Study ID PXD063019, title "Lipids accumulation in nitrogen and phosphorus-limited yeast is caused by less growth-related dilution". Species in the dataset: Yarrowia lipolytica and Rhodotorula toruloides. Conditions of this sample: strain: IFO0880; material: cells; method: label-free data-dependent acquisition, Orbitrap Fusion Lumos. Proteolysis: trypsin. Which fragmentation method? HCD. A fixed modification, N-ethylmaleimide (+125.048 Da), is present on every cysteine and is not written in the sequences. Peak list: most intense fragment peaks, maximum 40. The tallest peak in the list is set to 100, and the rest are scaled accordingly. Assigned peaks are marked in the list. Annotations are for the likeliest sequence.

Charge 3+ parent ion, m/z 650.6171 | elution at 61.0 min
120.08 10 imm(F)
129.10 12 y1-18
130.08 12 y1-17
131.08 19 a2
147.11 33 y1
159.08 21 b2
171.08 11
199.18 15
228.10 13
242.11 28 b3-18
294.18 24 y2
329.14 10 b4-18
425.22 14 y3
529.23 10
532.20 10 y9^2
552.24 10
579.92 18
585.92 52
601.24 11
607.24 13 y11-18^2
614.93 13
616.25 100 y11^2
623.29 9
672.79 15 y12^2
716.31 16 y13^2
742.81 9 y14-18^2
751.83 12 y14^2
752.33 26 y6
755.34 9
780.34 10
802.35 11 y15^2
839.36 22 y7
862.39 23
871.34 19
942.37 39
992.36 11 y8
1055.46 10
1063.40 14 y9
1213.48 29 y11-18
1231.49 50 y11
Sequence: ASTSTASLPAAESPDDMFK with an aluminium ion in place of three protons (+23.958 Da) (unlocalised) (0.90)